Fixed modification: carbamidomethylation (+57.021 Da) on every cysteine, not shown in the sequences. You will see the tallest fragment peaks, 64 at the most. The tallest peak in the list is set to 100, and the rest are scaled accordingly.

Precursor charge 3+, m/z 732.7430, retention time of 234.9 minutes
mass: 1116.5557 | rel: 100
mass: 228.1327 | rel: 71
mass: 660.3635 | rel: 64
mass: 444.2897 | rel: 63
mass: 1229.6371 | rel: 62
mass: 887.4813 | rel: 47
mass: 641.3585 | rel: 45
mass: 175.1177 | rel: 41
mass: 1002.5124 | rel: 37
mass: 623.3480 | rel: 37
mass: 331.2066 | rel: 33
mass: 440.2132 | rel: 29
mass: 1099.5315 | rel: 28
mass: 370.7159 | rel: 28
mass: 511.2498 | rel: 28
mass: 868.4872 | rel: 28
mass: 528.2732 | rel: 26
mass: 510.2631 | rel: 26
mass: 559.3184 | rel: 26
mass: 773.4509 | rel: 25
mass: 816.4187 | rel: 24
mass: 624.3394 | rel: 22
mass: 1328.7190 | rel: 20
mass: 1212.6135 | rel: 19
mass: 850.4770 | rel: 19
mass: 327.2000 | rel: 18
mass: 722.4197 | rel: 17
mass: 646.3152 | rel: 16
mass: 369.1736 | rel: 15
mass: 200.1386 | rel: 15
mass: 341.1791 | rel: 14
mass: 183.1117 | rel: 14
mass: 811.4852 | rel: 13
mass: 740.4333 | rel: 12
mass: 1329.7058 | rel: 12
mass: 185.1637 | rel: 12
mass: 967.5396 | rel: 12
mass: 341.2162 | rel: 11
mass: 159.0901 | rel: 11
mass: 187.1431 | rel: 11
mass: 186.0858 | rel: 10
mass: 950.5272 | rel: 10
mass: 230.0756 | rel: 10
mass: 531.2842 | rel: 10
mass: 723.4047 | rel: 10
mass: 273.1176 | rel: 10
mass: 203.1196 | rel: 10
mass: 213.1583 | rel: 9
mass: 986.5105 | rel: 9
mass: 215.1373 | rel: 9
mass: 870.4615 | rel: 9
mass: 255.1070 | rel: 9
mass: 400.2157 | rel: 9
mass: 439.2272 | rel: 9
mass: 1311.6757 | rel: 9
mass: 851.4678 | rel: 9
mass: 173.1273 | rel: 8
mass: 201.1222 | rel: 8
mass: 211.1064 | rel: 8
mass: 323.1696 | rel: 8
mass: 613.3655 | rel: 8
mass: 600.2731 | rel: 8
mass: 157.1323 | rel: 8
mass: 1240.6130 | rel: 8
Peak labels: 175.1177 (y1+), 331.2066 (y3+), 444.2897 (y4+), 559.3184 (y5+), 660.3635 (y6+), 773.4509 (y7+), 887.4813 (y8+), 1002.5124 (y9+), 1116.5557 (y10+), 1229.6371 (y11+), 1328.7190 (y12+), 186.0858 (b2+), 273.1176 (b3+), 528.2732 (b6+), 641.3585 (b7+), 740.4333 (b8+), 868.4872 (b9+), 967.5396 (b10+), 870.4615 (y8-NH3+), 1099.5315 (y10-NH3+), 1212.6135 (y11-NH3+), 1311.6757 (y12-NH3+), 255.1070 (b3-H2O+), 369.1736 (b4-NH3+), 439.2272 (b5-H2O+), 440.2132 (b5-NH3+), 510.2631 (b6-H2O+), 511.2498 (b6-NH3+), 623.3480 (b7-H2O+), 624.3394 (b7-NH3+), 722.4197 (b8-H2O+), 723.4047 (b8-NH3+), 850.4770 (b9-H2O+), 851.4678 (b9-NH3+), 950.5272 (b10-NH3+), 613.3655 (a7+), 173.1273 (int. SI-CO), 183.1117 (int. SI-H2O), 185.1637 (int. IV-CO), 187.1431 (int. LT-CO), 200.1386 (int. VQ-CO), 201.1222 (int. SI), 213.1583 (int. IV), 215.1373 (int. LT), 228.1327 (int. VQ), 230.0756 (int. ND), 327.2000 (int. VQV), 341.2162 (int. IVQ)
Proposed sequence: QGSIAAIVQVLNDNLTDLGVR (strong)
Monoisotopic mass: 2195.1910 Da; Precursor error: +7.4 ppm; Matched intensity: 86%; Bonds covered: 16 of 20; Precursor neutral mass: 2195.207 Da

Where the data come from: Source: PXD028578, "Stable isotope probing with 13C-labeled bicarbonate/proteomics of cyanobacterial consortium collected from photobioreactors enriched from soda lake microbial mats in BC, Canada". The sample derives from Phormidium sp. OSCR. Sample details: material: cell pellet; treatment: 13C-bicarbonate (2% 13C); setting: stirred photobioreactor, 16:8 h light:dark. Digestion enzyme: trypsin. Fragmentation: HCD; instrument: Q Exactive.